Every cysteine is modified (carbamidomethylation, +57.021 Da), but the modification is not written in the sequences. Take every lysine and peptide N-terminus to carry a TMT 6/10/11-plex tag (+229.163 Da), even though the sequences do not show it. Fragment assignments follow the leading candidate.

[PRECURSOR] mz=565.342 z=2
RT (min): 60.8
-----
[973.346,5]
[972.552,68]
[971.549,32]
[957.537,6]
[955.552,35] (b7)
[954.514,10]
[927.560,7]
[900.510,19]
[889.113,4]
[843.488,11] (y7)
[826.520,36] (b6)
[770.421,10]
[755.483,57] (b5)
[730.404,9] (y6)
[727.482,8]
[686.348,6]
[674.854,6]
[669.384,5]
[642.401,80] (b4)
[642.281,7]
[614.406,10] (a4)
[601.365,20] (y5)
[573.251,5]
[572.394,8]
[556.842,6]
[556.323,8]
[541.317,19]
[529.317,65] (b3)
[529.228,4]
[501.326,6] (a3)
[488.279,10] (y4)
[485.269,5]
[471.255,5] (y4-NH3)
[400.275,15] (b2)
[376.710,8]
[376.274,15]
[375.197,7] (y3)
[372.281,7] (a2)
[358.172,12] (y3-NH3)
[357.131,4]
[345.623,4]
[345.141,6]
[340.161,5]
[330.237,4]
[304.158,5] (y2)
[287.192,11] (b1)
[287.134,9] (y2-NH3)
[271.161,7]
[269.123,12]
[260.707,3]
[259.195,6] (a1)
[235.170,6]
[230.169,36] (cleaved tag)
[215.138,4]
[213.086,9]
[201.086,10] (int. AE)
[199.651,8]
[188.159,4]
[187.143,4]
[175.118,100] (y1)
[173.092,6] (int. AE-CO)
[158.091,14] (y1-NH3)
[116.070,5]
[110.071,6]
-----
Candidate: GLEILAER, almost certain, 99%
PTMs: only the fixed ones
Theoretical neutral mass: 1128.6706 Da
Matched intensity: 62%
Bonds covered: 7 of 7
From protein: NEDD8 ultimate buster 1 (Nub1, P54729)
Protein positions: 193-200
Organism: Mus musculus
Measured neutral mass: 1128.669 Da
Residues whose order the peaks leave open: none

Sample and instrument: Species listed for the study: Homo sapiens and Mus musculus. Sample details: method: TMT isobaric labelling, high pH reversed-phase fractionation, nanoLC-MS/MS DDA; fraction: fraction 11. Digestion enzyme: trypsin. Fragmentation by HCD.